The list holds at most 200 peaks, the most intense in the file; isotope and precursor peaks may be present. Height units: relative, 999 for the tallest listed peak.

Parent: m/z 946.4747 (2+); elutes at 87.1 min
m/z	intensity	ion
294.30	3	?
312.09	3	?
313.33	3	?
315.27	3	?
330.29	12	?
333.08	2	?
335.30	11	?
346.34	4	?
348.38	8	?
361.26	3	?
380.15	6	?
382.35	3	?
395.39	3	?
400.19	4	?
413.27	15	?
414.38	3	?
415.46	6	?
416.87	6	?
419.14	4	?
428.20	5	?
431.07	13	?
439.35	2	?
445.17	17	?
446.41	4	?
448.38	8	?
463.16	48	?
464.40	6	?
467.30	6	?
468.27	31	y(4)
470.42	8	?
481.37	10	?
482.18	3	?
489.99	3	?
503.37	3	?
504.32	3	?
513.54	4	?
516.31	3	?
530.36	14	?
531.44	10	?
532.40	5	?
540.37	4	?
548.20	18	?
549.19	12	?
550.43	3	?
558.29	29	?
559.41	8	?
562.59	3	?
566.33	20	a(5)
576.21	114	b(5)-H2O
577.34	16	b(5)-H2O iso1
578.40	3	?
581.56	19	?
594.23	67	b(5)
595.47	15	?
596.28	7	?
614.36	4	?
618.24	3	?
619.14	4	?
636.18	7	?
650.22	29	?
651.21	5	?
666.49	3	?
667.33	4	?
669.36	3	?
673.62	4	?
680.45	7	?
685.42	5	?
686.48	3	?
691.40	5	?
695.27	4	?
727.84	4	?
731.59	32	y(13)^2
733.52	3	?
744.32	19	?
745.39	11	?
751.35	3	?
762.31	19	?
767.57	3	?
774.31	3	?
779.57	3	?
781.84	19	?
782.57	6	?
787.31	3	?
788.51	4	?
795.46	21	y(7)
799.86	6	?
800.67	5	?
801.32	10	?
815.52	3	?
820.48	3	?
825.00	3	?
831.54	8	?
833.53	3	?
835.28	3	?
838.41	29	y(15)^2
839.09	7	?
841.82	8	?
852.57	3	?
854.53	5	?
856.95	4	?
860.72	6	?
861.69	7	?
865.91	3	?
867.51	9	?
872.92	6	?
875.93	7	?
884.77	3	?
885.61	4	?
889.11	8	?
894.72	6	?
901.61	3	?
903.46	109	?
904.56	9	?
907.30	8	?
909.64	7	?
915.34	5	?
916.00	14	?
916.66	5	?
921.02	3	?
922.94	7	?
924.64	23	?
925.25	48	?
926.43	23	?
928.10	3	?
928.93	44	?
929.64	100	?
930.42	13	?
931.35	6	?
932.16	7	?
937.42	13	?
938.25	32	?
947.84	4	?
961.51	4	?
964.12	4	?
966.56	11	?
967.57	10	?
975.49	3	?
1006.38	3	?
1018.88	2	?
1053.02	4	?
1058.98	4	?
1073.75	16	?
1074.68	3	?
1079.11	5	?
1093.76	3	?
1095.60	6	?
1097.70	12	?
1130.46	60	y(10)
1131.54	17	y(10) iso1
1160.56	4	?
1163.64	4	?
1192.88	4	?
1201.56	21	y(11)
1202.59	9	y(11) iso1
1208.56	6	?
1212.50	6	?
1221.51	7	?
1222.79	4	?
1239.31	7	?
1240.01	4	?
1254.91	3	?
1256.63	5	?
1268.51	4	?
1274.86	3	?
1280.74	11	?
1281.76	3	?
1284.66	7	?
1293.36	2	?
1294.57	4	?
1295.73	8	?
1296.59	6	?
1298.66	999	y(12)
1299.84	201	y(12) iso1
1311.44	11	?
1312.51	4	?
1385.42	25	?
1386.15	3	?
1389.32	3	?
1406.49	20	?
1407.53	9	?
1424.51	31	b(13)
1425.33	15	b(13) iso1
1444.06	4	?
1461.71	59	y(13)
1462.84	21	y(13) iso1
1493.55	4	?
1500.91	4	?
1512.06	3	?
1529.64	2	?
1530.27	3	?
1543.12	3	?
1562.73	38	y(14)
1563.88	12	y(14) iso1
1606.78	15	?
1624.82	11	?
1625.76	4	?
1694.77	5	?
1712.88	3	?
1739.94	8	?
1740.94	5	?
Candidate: TDITYPAGFMDVISIDK[Label:13C(6)]
Chance of being right: 99%
Modified residues: a heavy SILAC label on K17
Calculated monoisotopic mass: 1890.9380 Da
Precursor error: -1.7 ppm
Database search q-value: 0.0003
Measured neutral mass: 1890.935 Da
Residues whose order the peaks leave open: T1-D2, G8-M10, D11-I13, S14-K17

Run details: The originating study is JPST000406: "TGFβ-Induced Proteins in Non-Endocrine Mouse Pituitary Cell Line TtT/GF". In terms of species, the sample is from Mus musculus. Sample conditions: strain: TtT/GF; material: cultured cells; silac mix: vehicle (light) and TGFβ (heavy); fraction: fraction 1. Digestion protease: trypsin. Instrument of acquisition: LTQ Orbitrap. MS2 resolution: low (0.5 m/z tolerance).